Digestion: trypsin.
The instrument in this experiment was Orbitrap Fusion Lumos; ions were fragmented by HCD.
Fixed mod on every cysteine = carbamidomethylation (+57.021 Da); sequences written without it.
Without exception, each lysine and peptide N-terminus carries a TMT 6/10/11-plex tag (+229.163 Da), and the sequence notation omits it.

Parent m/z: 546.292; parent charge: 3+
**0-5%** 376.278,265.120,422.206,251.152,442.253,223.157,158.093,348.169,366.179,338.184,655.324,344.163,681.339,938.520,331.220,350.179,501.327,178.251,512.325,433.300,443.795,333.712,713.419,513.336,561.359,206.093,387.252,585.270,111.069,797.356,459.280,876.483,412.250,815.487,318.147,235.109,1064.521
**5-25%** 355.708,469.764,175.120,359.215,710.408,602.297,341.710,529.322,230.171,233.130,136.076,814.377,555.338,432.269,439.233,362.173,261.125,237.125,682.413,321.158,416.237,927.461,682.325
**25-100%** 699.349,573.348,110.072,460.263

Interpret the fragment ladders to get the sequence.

Given a precursor m/z of 546.292 and a charge of 3+, the neutral mass equals 1635.854 Da.

y ladder, starting at 19.018 for water plus a proton, read from the C-terminus:
y1 175.120: +156.102 = R
y2 338.184: +163.064 = Y
y3 439.233: +101.049 = T
y4 602.297: +163.064 = Y
y5 699.349: +97.052 = P
y6 814.377: +115.028 = D
y7 927.461: +113.084 = L/I
y8 1064.521: +137.060 = H
What is left from the last y ion to MH+: 572.34 = unidentified residues

Take a proton (1.007) as the start and read the b series from the N-terminus:
b1 359.215: +358.208 = E with the terminal +229.16
b2 460.263: +101.048 = T
b3 573.348: +113.085 = L/I
b4 710.408: +137.060 = H
b6 938.520: +228.112 = a gap (could be D + L/I, or E + V, or M + P, in either order)

With a calculated mass of 1635.846 Da, ETLHLDPYTYR is the matched peptide. Note that the steps do not separate L from I.

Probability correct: 0.99
Peak identities: [(110.072, "immonium H"), (136.076, "immonium Y"), (158.093, "y1-NH3"), (175.120, "y1"), (223.157, "int LH-CO"), (230.171, "cleaved tag"), (233.130, "int PY-CO"), (237.125, "int YT-CO"), (251.152, "int LH"), (261.125, "int PY"), (265.120, "int YT"), (321.158, "y2-NH3"), (331.220, "a1"), (338.184, "y2"), (344.163, "int PYT-H2O"), (350.179, "y5++"), (355.708, "b4++"), (359.215, "b1"), (362.173, "int PYT"), (366.179, "int HLD"), (412.250, "b5++"), (422.206, "y3-NH3"), (432.269, "a2"), (439.233, "y3"), (442.253, "b2-H2O"), (460.263, "b2"), (469.764, "b6++"), (555.338, "b3-H2O"), (573.348, "b3"), (585.270, "y4-NH3"), (602.297, "y4"), (681.339, "y5-H2O"), (682.325, "y5-NH3"), (682.413, "a4"), (699.349, "y5"), (710.408, "b4"), (797.356, "y6-NH3"), (814.377, "y6"), (927.461, "y7"), (938.520, "b6"), (1064.521, "y8")]